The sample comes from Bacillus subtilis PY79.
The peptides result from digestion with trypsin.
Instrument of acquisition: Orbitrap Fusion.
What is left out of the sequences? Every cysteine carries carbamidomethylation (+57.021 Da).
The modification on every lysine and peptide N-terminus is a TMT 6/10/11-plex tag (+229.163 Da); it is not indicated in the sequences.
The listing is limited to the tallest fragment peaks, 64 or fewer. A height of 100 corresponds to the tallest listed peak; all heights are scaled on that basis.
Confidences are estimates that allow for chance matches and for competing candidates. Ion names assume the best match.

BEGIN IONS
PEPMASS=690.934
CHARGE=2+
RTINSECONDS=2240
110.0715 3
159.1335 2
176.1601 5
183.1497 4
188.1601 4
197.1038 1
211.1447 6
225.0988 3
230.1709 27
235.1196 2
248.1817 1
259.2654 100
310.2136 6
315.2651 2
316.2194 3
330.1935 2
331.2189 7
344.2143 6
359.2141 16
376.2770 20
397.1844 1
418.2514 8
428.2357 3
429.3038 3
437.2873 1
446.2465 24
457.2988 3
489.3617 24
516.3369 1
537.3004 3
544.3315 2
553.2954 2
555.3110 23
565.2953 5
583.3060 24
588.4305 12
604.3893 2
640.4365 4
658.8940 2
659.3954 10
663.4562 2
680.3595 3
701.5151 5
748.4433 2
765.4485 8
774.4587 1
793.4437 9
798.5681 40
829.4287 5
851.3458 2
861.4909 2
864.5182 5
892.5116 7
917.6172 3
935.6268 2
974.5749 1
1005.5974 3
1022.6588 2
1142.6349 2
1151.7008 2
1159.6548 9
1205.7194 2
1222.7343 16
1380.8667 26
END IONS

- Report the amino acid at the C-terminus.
  That is lysine (K).

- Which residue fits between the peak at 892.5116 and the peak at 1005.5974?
  It works out to 113.0858, which fits leucine or isoleucine (L/I) (residue mass 113.0841).

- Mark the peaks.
  376.2770 (y1 +K) | 489.3617 (y2 +L) | 588.4305 (y3 +V) | 701.5151 (y4 +L) | 798.5681 (y5 +P) | 935.6268 (y6 +H) | 1022.6588 (y7 +S) | 359.2141 (b1 +E) | 446.2465 (b2 +S) | 583.3060 (b3 +H) | 680.3595 (b4 +P) | 793.4437 (b5 +L) | 892.5116 (b6 +V) | 1005.5974 (b7 +L) | 428.2357 (b2-H2O) | 565.2953 (b3-H2O) | 331.2189 (a1) | 418.2514 (a2) | 555.3110 (a3) | 765.4485 (a5) | 864.5182 (a6) | 1380.8667 (precursor) | 183.1497 (int. PL-CO) | 197.1038 (int. SH-CO) | 211.1447 (int. PL) | 225.0988 (int. SH) | 235.1196 (int. HP) | 310.2136 (int. PLV) | 110.0715 (immonium H) | 230.1709 (intact tag)

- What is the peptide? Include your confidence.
  ESHPLVLK (99%)